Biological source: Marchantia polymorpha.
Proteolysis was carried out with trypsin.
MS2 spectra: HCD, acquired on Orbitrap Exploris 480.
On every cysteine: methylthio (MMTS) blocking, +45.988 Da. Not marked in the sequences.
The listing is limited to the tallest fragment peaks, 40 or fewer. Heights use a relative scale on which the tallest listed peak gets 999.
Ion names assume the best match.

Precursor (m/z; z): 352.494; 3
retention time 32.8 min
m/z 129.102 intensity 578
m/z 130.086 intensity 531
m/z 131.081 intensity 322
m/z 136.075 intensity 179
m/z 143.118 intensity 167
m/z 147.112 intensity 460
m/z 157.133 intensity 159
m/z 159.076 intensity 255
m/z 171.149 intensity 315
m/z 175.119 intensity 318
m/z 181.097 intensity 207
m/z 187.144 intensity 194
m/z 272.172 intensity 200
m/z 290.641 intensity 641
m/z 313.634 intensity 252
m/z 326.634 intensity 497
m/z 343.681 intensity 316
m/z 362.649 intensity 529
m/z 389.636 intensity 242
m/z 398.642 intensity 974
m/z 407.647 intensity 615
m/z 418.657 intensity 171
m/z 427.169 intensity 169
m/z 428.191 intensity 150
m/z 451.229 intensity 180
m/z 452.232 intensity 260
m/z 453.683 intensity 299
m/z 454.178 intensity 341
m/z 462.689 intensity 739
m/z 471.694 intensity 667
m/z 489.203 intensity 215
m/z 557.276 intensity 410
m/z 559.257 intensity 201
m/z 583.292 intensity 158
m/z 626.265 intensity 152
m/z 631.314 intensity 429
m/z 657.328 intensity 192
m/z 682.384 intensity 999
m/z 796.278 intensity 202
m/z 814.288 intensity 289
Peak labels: 462.689 = y9-H2O^2+; 471.694 = y9^2+; 129.102 = y1-H2O; 130.086 = y1-NH3; 326.634 = y6-H2O^2+; 147.112 = y1; 427.169 = y8-H2O^2+; 157.133 = a2
Putative peptide: IASNLDAADK with a calcium ion in place of two protons (+37.947 Da) (unlocalised)
Match probability: 40%
Measured neutral mass: 1054.460 Da